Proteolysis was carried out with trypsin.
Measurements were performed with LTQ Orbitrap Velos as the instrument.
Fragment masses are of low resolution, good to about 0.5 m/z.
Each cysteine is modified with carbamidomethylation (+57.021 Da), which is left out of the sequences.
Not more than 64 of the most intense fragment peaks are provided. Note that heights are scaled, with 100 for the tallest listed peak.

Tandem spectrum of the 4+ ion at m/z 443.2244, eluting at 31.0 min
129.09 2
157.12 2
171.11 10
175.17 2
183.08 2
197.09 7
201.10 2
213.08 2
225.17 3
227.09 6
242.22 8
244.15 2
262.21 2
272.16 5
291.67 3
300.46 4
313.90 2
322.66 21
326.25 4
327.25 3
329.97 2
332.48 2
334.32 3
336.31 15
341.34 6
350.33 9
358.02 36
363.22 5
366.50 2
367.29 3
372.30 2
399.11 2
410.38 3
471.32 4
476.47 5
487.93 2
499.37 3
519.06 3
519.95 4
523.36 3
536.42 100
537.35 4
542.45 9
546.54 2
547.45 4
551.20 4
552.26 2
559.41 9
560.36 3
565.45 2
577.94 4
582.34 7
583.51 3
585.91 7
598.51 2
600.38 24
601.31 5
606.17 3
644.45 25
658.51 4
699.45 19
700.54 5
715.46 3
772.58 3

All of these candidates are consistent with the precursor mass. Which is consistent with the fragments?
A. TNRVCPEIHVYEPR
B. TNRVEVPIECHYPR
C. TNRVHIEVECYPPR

Selected: B, TNRVEVPIECHYPR. b and y ions that find a matching peak: 8 for A, 16 for B and 6 for C.

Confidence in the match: 99%
What each peak is:
- 536.42: y8(2+)
- 358.02: y8(3+)
- 600.38: b5
- 699.45: b6
- 350.33: b6(2+)
- 272.16: y2
- 601.31: b5 13C
- 700.54: b6 13C
- 471.32: b4
- 372.30: b3
- 175.17: y1